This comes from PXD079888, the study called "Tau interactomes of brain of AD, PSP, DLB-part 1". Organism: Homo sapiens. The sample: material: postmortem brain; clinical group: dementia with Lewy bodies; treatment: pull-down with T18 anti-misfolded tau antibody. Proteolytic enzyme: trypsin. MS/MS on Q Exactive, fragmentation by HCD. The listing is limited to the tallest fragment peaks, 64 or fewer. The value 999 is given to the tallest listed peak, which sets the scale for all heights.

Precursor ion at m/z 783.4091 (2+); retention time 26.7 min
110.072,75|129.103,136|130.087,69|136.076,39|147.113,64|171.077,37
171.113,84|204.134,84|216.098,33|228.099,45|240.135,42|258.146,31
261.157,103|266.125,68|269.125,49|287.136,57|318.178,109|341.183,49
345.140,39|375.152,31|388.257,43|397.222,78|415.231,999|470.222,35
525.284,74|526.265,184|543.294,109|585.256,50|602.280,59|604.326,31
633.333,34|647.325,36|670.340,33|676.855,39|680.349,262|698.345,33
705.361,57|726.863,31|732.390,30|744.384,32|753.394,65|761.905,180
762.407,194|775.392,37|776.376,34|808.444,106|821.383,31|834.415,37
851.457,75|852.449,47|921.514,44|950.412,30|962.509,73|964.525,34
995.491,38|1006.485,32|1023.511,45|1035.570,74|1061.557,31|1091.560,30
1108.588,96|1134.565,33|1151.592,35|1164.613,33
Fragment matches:
mz,ion
147.113,y1 +K
204.134,y2 +G
261.157,y3 +G
318.178,y4 +G
415.231,y5 +P
543.294,y6 +Q
680.349,y7 +H
851.457,y8 +K[Carbamyl]
964.525,y9 +L
698.345,y13²⁺
726.863,y14²⁺ +G
171.113,b2 +IG
258.146,b3 +S
602.280,b6 +TEN
1023.511,b9 +LK[Carbamyl]H
1151.592,b10 +Q
129.103,y1-H2O
130.087,y1-NH3
526.265,y6-NH3
834.415,y8-NH3
1061.557,y10-NH3
240.135,b3-H2O
341.183,b4-H2O
470.222,b5-H2O
585.256,b6-NH3
1006.485,b9-NH3
1134.565,b10-NH3
266.125,int(HQ)
269.125,int(PGGG)
345.140,int(TEN)
375.152,int(GSTE)
110.072,imm H
Peptide candidates:
1. IGSTENLK[Carbamyl]HQPGGGK: fairly high
Mods: carbamylation on K8; Formula: C65H108N22O23; Theoretical neutral mass: 1564.7958 Da; Precursor mass error: +5.0 ppm; Share of listed intensity explained: 63%; Cleavages seen: 12 of 14; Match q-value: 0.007; Organism: Homo sapiens; Residues the ladder does not order: T4-N6